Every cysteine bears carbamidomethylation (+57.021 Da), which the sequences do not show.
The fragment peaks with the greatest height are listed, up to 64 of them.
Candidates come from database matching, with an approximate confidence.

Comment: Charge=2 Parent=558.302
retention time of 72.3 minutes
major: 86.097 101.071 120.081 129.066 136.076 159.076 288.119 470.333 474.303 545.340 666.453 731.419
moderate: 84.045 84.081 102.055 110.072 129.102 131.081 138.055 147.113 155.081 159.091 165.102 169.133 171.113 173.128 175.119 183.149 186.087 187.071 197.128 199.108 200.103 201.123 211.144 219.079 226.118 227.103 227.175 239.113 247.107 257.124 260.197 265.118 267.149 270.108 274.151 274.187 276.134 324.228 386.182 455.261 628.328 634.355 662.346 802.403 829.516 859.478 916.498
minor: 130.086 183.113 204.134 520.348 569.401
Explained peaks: y1 +R at 175.119 | y2 +V at 274.187 | y4 +SL at 474.303 | y5 +A at 545.340 | y6 +W at 731.419 | y7 +Q at 859.478 | y8 +G at 916.498 | b2 +AG at 129.066 | b3 +A at 200.103 | b4 +G at 257.124 | b4-H2O at 239.113 | a2 at 101.071 | GAG internal at 186.087 | QWA internal at 386.182 | imm(Q-NH3) at 84.045 | imm(L/I) at 86.097 | imm(W) at 159.091
Suggested sequence: AGAGQWASLVR
Certainty: very strong, 99%
Modified residues: none | Calculated monoisotopic mass: 1114.5883 Da | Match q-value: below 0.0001 | Order not fixed by the main ion series: A1-G2, S8-L9

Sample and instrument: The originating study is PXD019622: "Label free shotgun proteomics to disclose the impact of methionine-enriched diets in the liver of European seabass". Derived from Dicentrarchus labrax. European seabass juveniles were fed plant-based diets with four dietary methionine levels (0.77%, 1%, 1.36% and 1.66% w/w; 1% is the reference diet) for 85 days in triplicate tanks. Liver proteomes of three fish per tank (nine per diet) were compared by label-free shotgun proteomics to assess the hepatic response to methionine supplementation. Sample conditions: material: liver; time: 85 days of feeding. Peptides were produced with trypsin as the protease. The mass spectrometer was Q Exactive.